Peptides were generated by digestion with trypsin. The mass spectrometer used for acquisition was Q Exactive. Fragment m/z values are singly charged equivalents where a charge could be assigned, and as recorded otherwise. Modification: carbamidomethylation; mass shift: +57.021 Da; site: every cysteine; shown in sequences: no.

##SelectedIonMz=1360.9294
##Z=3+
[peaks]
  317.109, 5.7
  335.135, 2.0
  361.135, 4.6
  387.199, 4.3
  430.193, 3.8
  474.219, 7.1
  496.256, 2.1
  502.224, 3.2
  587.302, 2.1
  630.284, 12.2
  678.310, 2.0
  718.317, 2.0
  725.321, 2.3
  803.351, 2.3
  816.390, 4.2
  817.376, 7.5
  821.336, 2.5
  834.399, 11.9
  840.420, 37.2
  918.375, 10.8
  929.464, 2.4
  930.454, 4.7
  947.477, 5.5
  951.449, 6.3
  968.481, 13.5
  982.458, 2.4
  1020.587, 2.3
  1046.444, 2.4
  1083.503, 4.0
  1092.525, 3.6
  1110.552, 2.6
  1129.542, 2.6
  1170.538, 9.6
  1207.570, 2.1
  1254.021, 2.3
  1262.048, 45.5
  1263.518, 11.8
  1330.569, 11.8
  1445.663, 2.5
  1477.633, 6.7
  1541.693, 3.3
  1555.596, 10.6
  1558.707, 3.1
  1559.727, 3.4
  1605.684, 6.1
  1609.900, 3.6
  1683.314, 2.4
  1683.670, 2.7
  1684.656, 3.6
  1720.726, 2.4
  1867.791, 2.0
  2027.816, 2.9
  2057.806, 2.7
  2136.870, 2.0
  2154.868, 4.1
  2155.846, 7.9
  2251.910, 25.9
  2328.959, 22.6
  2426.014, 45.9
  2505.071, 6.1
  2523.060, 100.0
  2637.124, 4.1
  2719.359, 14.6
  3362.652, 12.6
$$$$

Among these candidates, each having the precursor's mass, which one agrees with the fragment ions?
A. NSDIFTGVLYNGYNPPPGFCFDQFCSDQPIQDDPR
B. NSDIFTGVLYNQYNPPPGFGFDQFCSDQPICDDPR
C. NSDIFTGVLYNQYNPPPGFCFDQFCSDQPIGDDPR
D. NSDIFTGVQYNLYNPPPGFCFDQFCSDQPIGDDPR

A, which is NSDIFTGVLYNGYNPPPGFCFDQFCSDQPIQDDPR.

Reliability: 99%
Peak annotations: 317.109 b3 | 335.135 internal-YNG | 387.199 y3 | 430.193 b4 | 496.256 internal-PPPGF | 502.224 y4 | 630.284 y5 | 678.310 b6 | 803.351 y13^2+ | 816.390 b8-H2O | 817.376 b8-NH3 | 834.399 b8 | 840.420 y7 | 929.464 b9-H2O | 930.454 b9-NH3 | 947.477 b9 | 951.449 y8-NH3 | 968.481 y8 | 1083.503 y9 | 1092.525 b10-H2O | 1110.552 b10 | 1170.538 y10 | 1207.570 b11-NH3 | 1262.048 y21^2+ | 1330.569 y11 | 1477.633 y12 | 1541.693 b14-NH3 | 1558.707 b14 | 1605.684 y13 | 1720.726 y14 | 1867.791 y15 | 2027.816 y16 | 2328.959 y19 | 2426.014 y20 | 2505.071 y21-H2O | 2523.060 y21 | 2637.124 y22